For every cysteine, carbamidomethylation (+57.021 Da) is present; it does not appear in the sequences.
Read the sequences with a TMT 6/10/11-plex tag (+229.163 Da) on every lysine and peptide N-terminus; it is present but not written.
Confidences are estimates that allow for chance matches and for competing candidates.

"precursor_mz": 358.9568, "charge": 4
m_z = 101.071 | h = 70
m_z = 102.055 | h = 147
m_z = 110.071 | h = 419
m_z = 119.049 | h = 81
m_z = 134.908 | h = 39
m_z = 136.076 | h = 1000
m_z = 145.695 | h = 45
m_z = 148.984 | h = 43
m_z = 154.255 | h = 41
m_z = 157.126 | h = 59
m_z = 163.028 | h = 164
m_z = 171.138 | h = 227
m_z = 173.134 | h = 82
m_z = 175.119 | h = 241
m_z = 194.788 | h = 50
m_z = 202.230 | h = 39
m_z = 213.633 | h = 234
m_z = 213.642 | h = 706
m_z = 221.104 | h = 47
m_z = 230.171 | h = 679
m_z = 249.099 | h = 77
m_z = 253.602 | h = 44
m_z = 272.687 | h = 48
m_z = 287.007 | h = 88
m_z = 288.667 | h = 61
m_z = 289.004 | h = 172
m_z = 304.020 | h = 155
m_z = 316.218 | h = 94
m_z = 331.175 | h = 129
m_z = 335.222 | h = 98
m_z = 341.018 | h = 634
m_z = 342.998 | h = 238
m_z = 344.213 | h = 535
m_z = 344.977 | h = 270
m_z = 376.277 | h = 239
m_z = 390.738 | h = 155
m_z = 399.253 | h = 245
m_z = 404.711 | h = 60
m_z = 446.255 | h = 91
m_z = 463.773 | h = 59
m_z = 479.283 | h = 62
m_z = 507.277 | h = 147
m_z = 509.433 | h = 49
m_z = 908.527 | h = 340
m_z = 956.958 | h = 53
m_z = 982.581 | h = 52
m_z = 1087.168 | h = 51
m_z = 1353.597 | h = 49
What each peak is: y1 +K (376.277), y3++ +HR (335.222), y4++ +Q (399.253), y5++ +E (463.773), b1 +N (344.213), b2 +Y (507.277), y4-NH3++ (390.738), y5-H2O (908.527), a1 (316.218), a2 (479.283), imm Q (101.071), imm E (102.055), imm H (110.071), imm Y (136.076), whole tag (230.171)
Potential peptides:
#1 NYEQHRK	99%
Mods: only the fixed ones; Formula: C57[13C]8H103N17[15N]2O17; Error: -0.5 ppm; Intensity explained: 49%; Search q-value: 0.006; Source protein: Kazrin (KAZN, Q674X7); Residues: 179-185; Observed mass: 1431.798 Da

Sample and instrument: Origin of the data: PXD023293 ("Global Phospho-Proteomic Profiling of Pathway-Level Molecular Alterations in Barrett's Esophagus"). This one is from Homo sapiens. Recorded for this sample: material: esophageal biopsy; multiplexed: Barrett's esophagus, paired adjacent normal and non-Barrett's control biopsies. The digesting enzyme was trypsin. These spectra were measured on Q Exactive HF-X. Fragment m/z values are singly charged equivalents where a charge could be assigned, and as recorded otherwise.